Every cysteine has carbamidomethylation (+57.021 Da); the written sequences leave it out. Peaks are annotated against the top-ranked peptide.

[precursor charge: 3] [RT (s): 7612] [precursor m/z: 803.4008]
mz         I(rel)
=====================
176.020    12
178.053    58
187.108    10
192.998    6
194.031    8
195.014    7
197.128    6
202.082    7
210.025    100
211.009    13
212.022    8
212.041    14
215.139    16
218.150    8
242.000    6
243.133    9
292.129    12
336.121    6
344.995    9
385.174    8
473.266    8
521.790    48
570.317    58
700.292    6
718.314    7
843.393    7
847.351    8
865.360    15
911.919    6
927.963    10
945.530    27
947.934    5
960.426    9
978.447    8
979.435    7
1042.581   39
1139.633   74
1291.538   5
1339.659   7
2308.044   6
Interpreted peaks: 218.150 [y2 +AK], 945.530 [y9], 473.266 [y9++], 1042.581 [y10 +P], 521.790 [y10++], 1139.633 [y11 +P], 570.317 [y11++], 243.133 [b2 +EI], 865.360 [b8], 978.447 [b9 +L], 718.314 [b7-H2O], 847.351 [b8-H2O], 960.426 [b9-H2O], 215.139 [a2], 292.129 [internal-YQ], 336.121 [internal-GYD]
Putative peptide: EIGYDGTELYQPPPTLSESLAK (prob. 90%)
Precursor error: +0.4 ppm; Intensity explained: 52%; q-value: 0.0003; Source protein: Mediator of RNA polymerase II transcription subunit 17 (MED17, Q9VEC1); Taxon: Drosophila melanogaster; Stretches of unproven order: E1-I2, G3-E8, Y10-Q11, P14-L20, A21-K22

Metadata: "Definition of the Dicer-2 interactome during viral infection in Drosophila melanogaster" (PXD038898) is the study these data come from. The sample originates from Drosophila melanogaster. Experimental condition: material: whole adult flies; extract: anti-GFP immunoprecipitate. Proteins were proteolysed with trypsin. Acquisition instrument: Q Exactive.